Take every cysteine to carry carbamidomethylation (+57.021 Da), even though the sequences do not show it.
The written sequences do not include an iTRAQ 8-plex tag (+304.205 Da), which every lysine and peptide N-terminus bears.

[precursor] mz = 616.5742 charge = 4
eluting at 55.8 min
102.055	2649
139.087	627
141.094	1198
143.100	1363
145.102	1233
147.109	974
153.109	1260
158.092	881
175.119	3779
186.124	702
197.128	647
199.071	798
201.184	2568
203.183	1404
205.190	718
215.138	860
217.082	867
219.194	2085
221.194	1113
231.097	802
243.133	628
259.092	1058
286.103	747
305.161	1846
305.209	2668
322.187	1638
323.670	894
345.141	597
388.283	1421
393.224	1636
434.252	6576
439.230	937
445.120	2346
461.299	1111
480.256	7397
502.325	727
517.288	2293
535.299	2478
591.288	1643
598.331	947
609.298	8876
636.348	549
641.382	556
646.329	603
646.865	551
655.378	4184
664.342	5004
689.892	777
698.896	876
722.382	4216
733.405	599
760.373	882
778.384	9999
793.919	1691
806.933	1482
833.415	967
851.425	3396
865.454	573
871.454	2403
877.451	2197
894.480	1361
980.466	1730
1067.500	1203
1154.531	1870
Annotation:
102.055: immonium E
158.092: y1-NH3
175.119: y1
199.071: int. SE-H2O
215.138: int. EI-CO
217.082: int. SE
231.097: int. TE
243.133: int. EI
259.092: int. EE
305.209: cleaved tag
322.187: y2
345.141: int. TEN
393.224: y3
434.252: b1
480.256: y4
517.288: b2-H2O
535.299: b2
591.288: y5-H2O
609.298: y5
636.348: a3
646.329: b3-H2O
646.865: b6-NH3++
655.378: b6++
664.342: b3
689.892: b7-H2O++
698.896: b7++
722.382: y6
733.405: b8-H2O++
760.373: b4-H2O
778.384: b4
793.919: y11++
806.933: b9++
833.415: y7-H2O
851.425: y7
871.454: b10++
877.451: b5
980.466: y8
1067.500: y9
1154.531: y10
What it could be:
1. ETENVKSSEEIESAFR (prob. 0.99)
Elemental formula: C91[13C]14H171N27[15N]2O38
Theoretical neutral mass: 2462.2750 Da
Precursor error: -3.0 ppm
Bonds covered: 15 of 15
Residues the ladder does not order: none

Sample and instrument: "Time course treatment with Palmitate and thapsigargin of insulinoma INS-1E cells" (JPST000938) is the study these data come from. Source organism: Rattus rattus. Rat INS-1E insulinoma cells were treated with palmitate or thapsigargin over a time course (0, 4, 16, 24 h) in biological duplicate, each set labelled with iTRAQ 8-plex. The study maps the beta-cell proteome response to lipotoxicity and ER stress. Experimental condition: material: INS-1E insulinoma cells; strain: INS-1E. The protease here was trypsin. The instrument in this experiment was LTQ Orbitrap Velos; ions were fragmented by HCD.